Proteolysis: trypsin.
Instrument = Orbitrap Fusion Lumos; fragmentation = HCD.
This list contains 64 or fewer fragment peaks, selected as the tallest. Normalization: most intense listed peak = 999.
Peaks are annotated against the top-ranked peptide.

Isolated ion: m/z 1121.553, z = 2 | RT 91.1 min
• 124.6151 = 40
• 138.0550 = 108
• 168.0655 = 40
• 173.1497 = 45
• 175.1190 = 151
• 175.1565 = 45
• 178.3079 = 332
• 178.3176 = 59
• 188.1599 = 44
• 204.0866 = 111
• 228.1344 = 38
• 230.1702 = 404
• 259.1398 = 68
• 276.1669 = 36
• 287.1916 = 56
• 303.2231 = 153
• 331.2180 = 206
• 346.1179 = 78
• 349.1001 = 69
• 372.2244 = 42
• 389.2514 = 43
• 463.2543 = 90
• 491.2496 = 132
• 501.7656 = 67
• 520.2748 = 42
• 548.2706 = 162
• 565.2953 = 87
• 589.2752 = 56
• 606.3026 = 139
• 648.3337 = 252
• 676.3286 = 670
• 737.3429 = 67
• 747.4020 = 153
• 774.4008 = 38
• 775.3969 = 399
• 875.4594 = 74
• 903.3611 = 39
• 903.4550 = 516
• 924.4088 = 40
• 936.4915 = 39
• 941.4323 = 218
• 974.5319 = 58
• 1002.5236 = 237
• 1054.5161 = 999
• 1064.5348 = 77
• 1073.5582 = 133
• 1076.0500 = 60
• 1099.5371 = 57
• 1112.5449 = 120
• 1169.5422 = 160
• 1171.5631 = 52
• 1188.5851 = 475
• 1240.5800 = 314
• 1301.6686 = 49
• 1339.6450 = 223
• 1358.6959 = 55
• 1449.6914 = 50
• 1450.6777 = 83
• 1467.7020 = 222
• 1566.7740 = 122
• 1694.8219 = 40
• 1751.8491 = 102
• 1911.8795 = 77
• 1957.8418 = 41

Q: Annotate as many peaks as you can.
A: 175.12 (y1), 228.13 (internal-QV), 230.17 (cleaved tag), 259.14 (y2-17), 276.17 (y2), 303.22 (a1), 331.22 (b1), 346.12 (internal-C[Carbamidomethyl]GQ), 349.10 (internal-MGC[Carbamidomethyl]), 372.22 (y3-17), 389.25 (y3), 463.25 (a2), 491.25 (b2), 520.27 (a3), 548.27 (b3), 589.28 (y5-17), 606.30 (y5), 648.33 (a4), 676.33 (b4), 737.34 (y6), 747.40 (a5), 775.40 (b5), 875.46 (a6), 903.46 (b6), 924.41 (y8-17), 941.43 (y8), 974.53 (a7), 1002.52 (b7), 1054.52 (y9), 1073.56 (b8), 1112.54 (parent-18^2), 1169.54 (y10), 1171.56 (b9-17), 1188.59 (b9), 1240.58 (y11), 1301.67 (b10), 1339.65 (y12), 1358.70 (b11), 1449.69 (y13-18), 1450.68 (y13-17), 1467.70 (y13), 1566.77 (y14), 1694.82 (y15), 1751.85 (y16), 1911.88 (y17)

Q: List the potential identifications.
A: {"[TMT6plex]-TC[Carbamidomethyl]GQVQVADIGFMGC[Carbamidomethyl]LTR": "high"}